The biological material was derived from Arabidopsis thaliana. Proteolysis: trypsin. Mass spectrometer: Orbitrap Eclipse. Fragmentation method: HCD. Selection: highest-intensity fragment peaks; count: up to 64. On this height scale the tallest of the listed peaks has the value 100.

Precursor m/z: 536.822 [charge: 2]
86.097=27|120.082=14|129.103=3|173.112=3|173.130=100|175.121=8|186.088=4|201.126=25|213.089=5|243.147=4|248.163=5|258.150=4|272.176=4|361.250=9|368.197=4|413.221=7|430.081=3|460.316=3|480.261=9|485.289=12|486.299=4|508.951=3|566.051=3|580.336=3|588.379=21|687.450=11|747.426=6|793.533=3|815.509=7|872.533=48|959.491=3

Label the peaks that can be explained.
- imm L/I, 86.097
- y1-H2O, 129.103
- a2, 173.130
- internal GGA, 186.088
- b2, 201.126
- y2, 248.163
- b3, 258.150
- y3, 361.250
- b5-H2O, 368.197
- y4, 460.316
- y6, 588.379
- y7, 687.450
- y9, 815.509
- y10, 872.533

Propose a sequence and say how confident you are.
1. SLGGAVGAVLTK (confident, 99%)

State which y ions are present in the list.
y2, y3, y4, y6, y7, y9 and y10.